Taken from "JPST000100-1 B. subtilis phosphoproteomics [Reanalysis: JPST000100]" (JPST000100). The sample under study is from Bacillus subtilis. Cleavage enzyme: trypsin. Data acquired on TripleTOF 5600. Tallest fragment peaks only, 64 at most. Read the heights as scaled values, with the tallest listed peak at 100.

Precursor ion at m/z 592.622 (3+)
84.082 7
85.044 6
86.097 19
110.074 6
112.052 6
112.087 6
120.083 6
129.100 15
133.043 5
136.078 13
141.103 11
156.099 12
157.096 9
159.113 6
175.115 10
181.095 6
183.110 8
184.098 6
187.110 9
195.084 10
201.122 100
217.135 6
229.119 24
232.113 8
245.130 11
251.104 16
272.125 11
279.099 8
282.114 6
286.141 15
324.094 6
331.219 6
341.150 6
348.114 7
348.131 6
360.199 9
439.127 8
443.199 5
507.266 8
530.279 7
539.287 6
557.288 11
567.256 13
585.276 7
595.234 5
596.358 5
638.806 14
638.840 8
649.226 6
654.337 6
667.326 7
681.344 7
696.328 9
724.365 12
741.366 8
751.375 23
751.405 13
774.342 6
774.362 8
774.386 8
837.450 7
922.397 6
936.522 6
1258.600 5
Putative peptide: DLGVDYC[Carbamidomethyl]VIGHSERR
Reliability: very strong, 99%
Alternatives: none close
Modified residues: carbamidomethylation on C7
Share of listed intensity explained: 44%
Bonds covered: 8 of 14
From protein: Triosephosphate isomerase (tpiA, P27876)
Order not shown by the fragments: D1-L2, C7-V8, G10-E13
Explained peaks:
331.219 y2+
741.366 y6+
557.288 y9++
638.806 y10++
696.328 y11++
774.362 y13++
229.119 b2+
286.141 b3+
922.397 b8+
530.279 y4-NH3+
667.326 y5-NH3+
1258.600 y10-H2O+
201.122 a2+
272.125 int. GVD
439.127 int. DYC[Carbamidomethyl]
86.097 L/I immonium
110.074 H immonium
112.087 R-NH3 immonium
133.043 C(cam) immonium
136.078 Y immonium